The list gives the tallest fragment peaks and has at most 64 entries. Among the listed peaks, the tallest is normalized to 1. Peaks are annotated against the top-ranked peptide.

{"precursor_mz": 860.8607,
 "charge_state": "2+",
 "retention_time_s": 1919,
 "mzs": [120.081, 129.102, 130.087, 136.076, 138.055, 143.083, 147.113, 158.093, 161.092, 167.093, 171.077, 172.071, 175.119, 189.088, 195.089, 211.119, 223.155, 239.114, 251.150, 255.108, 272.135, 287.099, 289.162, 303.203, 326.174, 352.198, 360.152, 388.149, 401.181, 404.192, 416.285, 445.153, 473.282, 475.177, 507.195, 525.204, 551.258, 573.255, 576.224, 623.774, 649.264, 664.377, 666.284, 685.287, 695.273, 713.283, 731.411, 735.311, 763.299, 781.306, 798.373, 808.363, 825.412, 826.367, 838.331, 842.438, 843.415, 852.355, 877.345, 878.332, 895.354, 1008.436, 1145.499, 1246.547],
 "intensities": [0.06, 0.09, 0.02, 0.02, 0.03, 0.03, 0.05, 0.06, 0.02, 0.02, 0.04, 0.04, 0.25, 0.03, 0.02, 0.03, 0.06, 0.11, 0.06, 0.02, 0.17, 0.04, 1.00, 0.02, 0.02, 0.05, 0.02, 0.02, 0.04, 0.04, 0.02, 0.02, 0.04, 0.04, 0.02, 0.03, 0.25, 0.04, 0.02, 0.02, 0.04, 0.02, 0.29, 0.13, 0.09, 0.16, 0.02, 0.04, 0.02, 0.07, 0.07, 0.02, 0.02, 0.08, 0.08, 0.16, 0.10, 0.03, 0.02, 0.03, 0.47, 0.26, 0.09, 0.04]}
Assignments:
175.119,y1 +R
289.162,y2 +N
404.192,y3 +D
551.258,y4 +F
666.284,y5 +D
781.306,y6 +D
838.331,y7 +G
895.354,y8 +G
1008.436,y9 +L
1145.499,y10 +H
573.255,y10(2+)
1246.547,y11 +T
623.774,y11(2+)
189.088,b2 +ST
360.152,b4 +NG
475.177,b5 +D
576.224,b6 +T
713.283,b7 +H
826.367,b8 +L
158.093,y1-17
272.135,y2-17
649.264,y5-17
763.299,y6-18
877.345,y8-18
878.332,y8-17
171.077,b2-18
695.273,b7-18
808.363,b8-18
161.092,a2
685.287,a7
798.373,a8
852.355,parent-17(2+)
172.071,internal NG
211.119,internal TH-28
223.155,internal HL-28
239.114,internal TH
251.150,internal HL
287.099,internal NGD
352.198,internal THL
388.149,internal TNGD
120.081,immonium F
Assignment: STNGDTHLGGDDFDNR
Estimated probability: 99%
Other possibilities: none found
Formula: C68H101N23O30
Monoisotopic mass: 1719.7085 Da
Intensity explained: 84%
Cleavages seen: 13 of 15
Protein: Chaperone protein DnaK (dnaK, Q73Q16)
Organism: Treponema denticola
Residues whose order the peaks leave open: S1-T2, N3-G4

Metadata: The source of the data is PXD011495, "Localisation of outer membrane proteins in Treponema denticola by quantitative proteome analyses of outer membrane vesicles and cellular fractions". The sample originates from Treponema denticola ATCC 35405. Recorded for this sample: strain: ATCC 35405. Enzyme: trypsin. What were the spectra measured on? Q Exactive.